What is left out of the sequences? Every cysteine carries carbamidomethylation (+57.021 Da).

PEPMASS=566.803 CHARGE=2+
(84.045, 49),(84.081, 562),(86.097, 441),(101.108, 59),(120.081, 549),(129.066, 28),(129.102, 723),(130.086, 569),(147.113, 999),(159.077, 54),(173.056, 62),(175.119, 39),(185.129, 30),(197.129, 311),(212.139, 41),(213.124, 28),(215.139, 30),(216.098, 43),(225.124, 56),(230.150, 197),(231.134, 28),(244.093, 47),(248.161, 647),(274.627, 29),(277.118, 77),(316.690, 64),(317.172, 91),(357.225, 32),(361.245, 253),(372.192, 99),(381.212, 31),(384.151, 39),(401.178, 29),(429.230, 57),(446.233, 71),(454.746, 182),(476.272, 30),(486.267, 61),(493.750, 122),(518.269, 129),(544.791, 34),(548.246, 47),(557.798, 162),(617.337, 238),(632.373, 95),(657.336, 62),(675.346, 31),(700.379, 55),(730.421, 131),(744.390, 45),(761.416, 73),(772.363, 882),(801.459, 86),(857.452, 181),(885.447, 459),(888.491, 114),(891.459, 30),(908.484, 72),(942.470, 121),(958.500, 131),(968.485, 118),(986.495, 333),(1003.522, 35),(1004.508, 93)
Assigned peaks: 84.045 = a1; 84.081 = imm K-NH3; 86.097 = imm L/I; 101.108 = imm K; 120.081 = imm F; 129.102 = y1-H2O; 130.086 = y1-NH3; 147.113 = y1; 197.129 = a2; 215.139 = IT internal; 225.124 = b2; 230.150 = y2-H2O; 231.134 = y2-NH3; 248.161 = y2; 277.118 = FE internal; 316.690 = y5^2; 361.245 = y3; 372.192 = b3; 381.212 = y6^2; 401.178 = ERD internal; 446.233 = y7-NH3^2; 454.746 = y7^2; 476.272 = y4; 486.267 = RDIT internal; 493.750 = b8^2; 548.246 = FERD internal; 557.798 = precursor-H2O^2; 632.373 = y5; 657.336 = b5; 744.390 = y6-NH3; 761.416 = y6; 772.363 = b6; 857.452 = a7; 885.447 = b7; 891.459 = y7-NH3; 908.484 = y7; 958.500 = a8; 968.485 = b8-H2O; 986.495 = b8
Candidates, best first:
* [-17.0265]-QIFERDITK - 99%
Formula: C51H81N13O16 | Monoisotopic mass: 1131.5924 Da | Protein's organism: Synechocystis sp. | Observed mass: 1131.591 Da

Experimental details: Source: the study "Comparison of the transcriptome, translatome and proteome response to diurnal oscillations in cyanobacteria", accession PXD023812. The origin of the sample is Synechocystis sp. PCC 6803 substr. GT-I. Recorded for this sample: strain: PCC 6803 substrain GT-I; material: cells; medium: BG-11; setting: turbidostat photobioreactor, artificial day-night light regime, 7% CO2. Protease used: trypsin. The measurements used Q Exactive HF as the mass spectrometer and HCD for fragmentation.